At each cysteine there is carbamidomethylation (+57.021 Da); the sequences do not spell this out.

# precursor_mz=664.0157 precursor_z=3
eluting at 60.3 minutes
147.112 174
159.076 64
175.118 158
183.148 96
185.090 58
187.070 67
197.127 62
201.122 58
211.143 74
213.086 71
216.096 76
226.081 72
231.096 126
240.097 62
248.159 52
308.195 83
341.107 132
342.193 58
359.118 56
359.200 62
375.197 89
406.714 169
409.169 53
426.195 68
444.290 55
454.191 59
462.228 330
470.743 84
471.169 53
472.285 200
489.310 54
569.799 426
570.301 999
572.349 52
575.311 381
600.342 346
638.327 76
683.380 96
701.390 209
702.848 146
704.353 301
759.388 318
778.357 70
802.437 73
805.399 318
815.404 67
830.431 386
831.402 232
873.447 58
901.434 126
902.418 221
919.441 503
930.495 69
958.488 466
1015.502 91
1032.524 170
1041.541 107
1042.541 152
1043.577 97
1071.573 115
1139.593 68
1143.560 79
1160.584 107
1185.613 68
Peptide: RTTLQTEQLNTELSAER
Chance of being right: 0.90
Modifications: none
Molecular formula: C81H140N26O32
Precursor mass error: +6.3 ppm
Share of listed intensity explained: 60%
Backbone bonds with an ion: 13 of 16
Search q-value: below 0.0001
Source protein: Myosin-9 (MYH9, A0A671YFK1)
Position in protein: 1758-1774
Organism: Sparus aurata
Observed mass: 1989.025 Da
Order taken from the database: R1-T3, A15-E16
Peak labels:
mz,ion
159.08,SA internal
175.12,y1
201.12,LS internal
213.09,TE-H2O internal
216.10,NT internal
231.10,TE internal
342.19,b6-H2O++
359.20,b3
375.20,y3
406.71,b7-H2O++
444.29,a4
462.23,y4
470.74,b8-H2O++
472.29,b4
572.35,a5
575.31,y5
600.34,b5
683.38,b6-H2O
701.39,b6
704.35,y6
802.44,a7
805.40,y7
830.43,b7
901.43,y8-H2O
902.42,y8-NH3
919.44,y8
930.50,a8
958.49,b8
1015.50,y9-NH3
1032.52,y9
1043.58,a9
1071.57,b9
1143.56,y10-NH3
1160.58,y10
1185.61,b10

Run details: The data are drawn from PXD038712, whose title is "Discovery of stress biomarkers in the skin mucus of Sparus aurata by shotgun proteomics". The material is from Sparus aurata. Sample details: material: skin mucus; treatment: hypoxia. The digestion used trypsin. The measurements were made on Q Exactive.